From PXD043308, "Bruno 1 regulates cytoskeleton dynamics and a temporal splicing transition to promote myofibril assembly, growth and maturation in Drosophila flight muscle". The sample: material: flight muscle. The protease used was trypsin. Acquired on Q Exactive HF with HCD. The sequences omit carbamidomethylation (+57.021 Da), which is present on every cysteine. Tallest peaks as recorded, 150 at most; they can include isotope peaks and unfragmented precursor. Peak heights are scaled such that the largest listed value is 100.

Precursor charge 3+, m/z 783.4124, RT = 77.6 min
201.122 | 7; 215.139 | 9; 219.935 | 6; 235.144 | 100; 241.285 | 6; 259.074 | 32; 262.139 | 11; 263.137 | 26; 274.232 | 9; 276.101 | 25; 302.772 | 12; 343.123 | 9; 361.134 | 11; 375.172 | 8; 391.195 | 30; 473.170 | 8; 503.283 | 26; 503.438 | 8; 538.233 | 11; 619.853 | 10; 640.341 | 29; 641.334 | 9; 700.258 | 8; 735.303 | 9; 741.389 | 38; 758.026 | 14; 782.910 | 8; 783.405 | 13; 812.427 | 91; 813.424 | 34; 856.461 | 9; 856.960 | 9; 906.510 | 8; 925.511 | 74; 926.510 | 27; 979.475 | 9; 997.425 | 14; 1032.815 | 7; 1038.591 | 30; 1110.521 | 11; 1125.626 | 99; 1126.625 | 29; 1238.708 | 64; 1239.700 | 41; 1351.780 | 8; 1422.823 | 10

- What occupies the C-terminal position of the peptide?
  Lysine [K].

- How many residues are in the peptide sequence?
  Length: 21 residues.

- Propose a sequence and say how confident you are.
  YVQM[Oxidation]VDSSAIISLIATHLQDK (prob. 99%)

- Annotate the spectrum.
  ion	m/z
y2 +DK	262.14
y4 +LQ	503.28
y5 +H	640.34
y6 +T	741.39
y7 +A	812.43
y8 +I	925.51
y9 +L	1038.59
y10 +S	1125.63
y11 +I	1238.71
y11(2+)	619.85
y12 +I	1351.78
y13 +A	1422.82
y16(2+) +DSS	856.46
b2 +YV	263.14
b3 +Q	391.20
b4 +M[Oxidation]	538.23
b9	997.43
b10 +I	1110.52
b6-NH3	735.30
a2	235.14
precursor(3+)	783.41
int. IS	201.12
int. QM[Oxidation]	276.10
int. DSSA	361.13
int. VQM[Oxidation]	375.17
y7 13C	813.42
y16(2+) 13C	856.96
y8 13C	926.51
y10 13C	1126.63

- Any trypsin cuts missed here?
  Zero missed sites.

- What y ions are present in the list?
  y2, y4, y5, y6, y7, y8, y9, y10, y11, y12, y13 and y16.

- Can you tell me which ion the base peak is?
  That's a2 at m/z 235.144, in other words the first 2 residues (YV), charge 1+, minus CO.